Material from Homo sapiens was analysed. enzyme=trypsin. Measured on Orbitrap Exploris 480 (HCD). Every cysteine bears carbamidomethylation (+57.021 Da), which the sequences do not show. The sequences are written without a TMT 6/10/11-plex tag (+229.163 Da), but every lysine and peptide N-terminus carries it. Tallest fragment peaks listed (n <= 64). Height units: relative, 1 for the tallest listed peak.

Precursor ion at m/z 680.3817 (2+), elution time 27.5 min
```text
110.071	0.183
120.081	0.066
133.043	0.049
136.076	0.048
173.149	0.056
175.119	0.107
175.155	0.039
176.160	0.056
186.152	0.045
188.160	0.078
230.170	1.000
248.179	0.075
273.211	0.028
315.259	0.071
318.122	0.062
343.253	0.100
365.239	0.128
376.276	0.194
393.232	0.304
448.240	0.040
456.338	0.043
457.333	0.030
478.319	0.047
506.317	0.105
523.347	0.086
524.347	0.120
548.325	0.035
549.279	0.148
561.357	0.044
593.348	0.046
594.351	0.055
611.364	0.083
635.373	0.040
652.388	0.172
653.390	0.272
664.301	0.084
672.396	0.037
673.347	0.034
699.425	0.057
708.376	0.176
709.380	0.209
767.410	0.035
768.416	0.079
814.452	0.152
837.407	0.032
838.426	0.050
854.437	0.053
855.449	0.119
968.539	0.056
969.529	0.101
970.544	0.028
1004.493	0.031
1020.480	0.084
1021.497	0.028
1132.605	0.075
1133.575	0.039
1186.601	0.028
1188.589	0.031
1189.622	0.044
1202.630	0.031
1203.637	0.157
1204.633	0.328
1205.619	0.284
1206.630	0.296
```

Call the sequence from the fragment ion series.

At charge 2+, a precursor m/z of 680.3817 gives a neutral mass of 1358.749 Da.

y ladder from the C-terminus, baseline water + proton = 19.018:
y1 376.276: +357.258 = K(+229.16)
y2 523.347: +147.071 = F
y3 652.388: +129.041 = E
y4 767.410: +115.022 = maybe D
y5 854.437: +87.027 = S
What remains between the final y ion and the whole peptide (MH+)? 505.32 = maybe L/I + Y, after taking off the terminal +229.16; order not shown

b ions in order from the N-terminus, measured from a proton (1.007):
b1 393.232: +392.225 = Y with the terminal +229.16
b2 506.317: +113.085 = L/I
b3 593.348: +87.031 = S
b4 708.376: +115.028 = maybe D
b5 837.407: +129.031 = E
Between the last b ion and the whole peptide (MH+ - H2O): 504.34 = maybe F + K(+229.16); order not shown

Result: YLS{115.028}EFK, incomplete where a mass is shown. Read L as L or I.

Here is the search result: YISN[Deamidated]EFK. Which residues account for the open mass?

- N[Deamidated]: calculated 115.027, observed 115.028
Calculated mass 1358.749 Da; observed 1358.749 Da.

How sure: firm
Annotation: 120.081 imm. F, 136.076 imm. Y, 230.170 whole tag, 365.239 a1+, 376.276 y1+, 393.232 b1+, 478.319 a2+, 506.317 b2+, 523.347 y2+, 593.348 b3+, 652.388 y3+, 708.376 b4+, 767.410 y4+, 837.407 b5+, 854.437 y5+